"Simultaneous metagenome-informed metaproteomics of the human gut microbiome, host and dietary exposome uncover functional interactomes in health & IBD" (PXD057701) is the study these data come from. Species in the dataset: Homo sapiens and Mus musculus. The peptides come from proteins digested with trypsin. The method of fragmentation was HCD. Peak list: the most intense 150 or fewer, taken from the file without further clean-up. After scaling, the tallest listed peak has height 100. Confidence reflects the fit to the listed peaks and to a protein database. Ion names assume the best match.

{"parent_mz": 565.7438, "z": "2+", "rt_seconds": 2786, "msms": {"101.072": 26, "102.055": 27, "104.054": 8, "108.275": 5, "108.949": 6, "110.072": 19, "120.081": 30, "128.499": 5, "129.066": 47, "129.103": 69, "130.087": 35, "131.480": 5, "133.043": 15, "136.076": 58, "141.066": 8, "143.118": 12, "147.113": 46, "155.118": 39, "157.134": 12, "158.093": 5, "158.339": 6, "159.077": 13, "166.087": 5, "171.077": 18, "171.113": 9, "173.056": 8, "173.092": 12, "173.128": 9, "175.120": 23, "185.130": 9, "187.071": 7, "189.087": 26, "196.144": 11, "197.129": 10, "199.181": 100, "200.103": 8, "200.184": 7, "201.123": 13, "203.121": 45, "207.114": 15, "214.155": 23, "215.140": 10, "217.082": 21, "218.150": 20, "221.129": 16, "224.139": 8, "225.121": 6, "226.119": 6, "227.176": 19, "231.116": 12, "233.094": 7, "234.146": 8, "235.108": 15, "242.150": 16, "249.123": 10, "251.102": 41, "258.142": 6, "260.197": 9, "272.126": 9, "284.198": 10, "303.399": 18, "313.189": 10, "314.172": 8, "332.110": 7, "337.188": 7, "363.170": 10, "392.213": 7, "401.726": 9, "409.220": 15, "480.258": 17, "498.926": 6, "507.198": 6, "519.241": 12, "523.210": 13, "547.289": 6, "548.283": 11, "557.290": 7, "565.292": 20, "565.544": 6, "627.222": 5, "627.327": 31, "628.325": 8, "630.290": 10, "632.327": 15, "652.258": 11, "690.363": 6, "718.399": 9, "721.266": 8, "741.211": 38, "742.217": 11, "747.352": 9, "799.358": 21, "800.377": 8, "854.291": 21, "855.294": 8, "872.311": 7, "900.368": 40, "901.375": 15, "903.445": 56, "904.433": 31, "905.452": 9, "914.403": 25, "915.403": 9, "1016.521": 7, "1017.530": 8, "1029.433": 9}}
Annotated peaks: [(175.120, "y1 +R"), (409.220, "y3 +SF"), (480.258, "y4 +A"), (627.327, "y5 +F"), (314.172, "y5(2+)"), (914.403, "y8 +N[Deamidated]GD"), (1029.433, "y9 +D"), (217.082, "b2 +TD"), (332.110, "b3 +N[Deamidated]"), (158.093, "y1-NH3"), (363.170, "y6-NH3(2+)"), (189.087, "a2"), (120.081, "F immonium"), (628.325, "y5 13C"), (915.403, "y8 13C")]
Likeliest peptide: TDN[Deamidated]GDFASFR
Confidence: 90%
PTMs: deamidation on N3
Chemical formula: C48H67N13O19
Share of listed intensity explained: 14%